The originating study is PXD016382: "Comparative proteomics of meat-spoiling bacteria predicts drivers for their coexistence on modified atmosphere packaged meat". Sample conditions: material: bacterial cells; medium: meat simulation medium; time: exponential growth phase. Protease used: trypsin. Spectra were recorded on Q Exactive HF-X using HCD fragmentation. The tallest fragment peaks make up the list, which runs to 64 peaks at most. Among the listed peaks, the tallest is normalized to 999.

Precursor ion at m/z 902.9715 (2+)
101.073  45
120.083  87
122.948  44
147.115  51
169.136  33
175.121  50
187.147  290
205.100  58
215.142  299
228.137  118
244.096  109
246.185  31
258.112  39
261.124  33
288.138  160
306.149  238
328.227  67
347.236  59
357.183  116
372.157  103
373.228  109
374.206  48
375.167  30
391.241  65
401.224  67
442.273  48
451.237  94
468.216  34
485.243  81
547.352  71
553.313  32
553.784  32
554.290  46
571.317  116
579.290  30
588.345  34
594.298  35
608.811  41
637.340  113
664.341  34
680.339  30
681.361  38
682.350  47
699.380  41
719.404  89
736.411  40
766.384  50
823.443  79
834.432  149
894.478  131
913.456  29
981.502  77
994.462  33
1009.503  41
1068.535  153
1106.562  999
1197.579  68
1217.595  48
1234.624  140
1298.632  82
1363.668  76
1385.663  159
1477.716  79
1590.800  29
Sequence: TILNEQPDASVSVFER - 99%
Modified residues: none; Elemental formula: C78H125N21O28; Error: +15.6 ppm; Matched intensity: 62%; Cleavages seen: 12 of 15; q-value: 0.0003; Protein match: NADH oxidase (CKN69_08080, A0A7Z8G4T1); Neutral mass: 1803.928 Da; Residues whose order the peaks leave open: T1-I2, S12-V13, F14-E15
Assigned peaks:
175.121  y1
451.237  y3
637.340  y5
736.411  y6
823.443  y7
894.478  y8
1009.503  y9
1106.562  y10
553.784  y10++
1234.624  y11
1363.668  y12
1477.716  y13
1590.800  y14
215.142  b2
328.227  b3
442.273  b4
571.317  b5
699.380  b6
1217.595  y11-NH3
608.811  y11-H2O++
554.290  b5-NH3
681.361  b6-H2O
682.350  b6-NH3
187.147  a2
228.137  internal LN
244.096  internal NE
258.112  internal EQ
357.183  internal LNE
372.157  internal NEQ
485.243  internal LNEQ
101.073  imm. Q
120.083  imm. F